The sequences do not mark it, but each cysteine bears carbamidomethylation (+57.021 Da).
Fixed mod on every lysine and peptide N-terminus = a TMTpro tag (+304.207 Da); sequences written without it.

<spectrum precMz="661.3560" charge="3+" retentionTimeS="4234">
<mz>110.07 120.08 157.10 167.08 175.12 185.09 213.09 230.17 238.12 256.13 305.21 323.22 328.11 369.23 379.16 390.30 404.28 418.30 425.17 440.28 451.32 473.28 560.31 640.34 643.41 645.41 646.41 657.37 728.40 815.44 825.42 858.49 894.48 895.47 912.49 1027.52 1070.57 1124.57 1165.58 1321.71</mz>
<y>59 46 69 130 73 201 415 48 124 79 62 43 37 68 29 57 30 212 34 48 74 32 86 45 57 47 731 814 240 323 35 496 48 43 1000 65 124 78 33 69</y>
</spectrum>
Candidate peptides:
- LLDPDPDPSAPSALNR | 0.99
Modifications: only the fixed ones | Elemental formula: C80[13C]7H141N21[15N]2O29 | Error: +1.0 ppm | Intensity explained: 89% | Cleavages seen: 11 of 15 | Source protein: NAC alpha domain containing (Nacad, A0ABK0L8A8) | Position in protein: 1335-1350 | Taxon: Rattus norvegicus | Order not shown by the fragments: L2-D3, P4-D5, A13-N15
Assigned peaks: 175.12 y(1), 473.28 y(4), 560.31 y(5), 657.37 y(6), 728.40 y(7), 815.44 y(8), 912.49 y(9), 1027.52 y(10), 1124.57 y(11), 418.30 b(1), 646.41 b(3), 858.49 b(5), 1070.57 b(7), 640.34 y(6)-NH3, 894.48 y(9)-H2O, 895.47 y(9)-NH3, 390.30 a(1), 157.10 int(PS-CO), 167.08 int(PS-H2O), 185.09 int(PS), 213.09 int(DP), 238.12 int(PSA-H2O), 256.13 int(PSA), 328.11 int(DPD), 425.17 int(DPDP), 305.21 tag ion

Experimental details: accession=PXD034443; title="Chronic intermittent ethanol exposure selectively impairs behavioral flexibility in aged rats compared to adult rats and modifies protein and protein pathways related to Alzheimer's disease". Species of origin: Rattus norvegicus. Digestion was done with trypsin. Acquisition instrument: Q Exactive HF.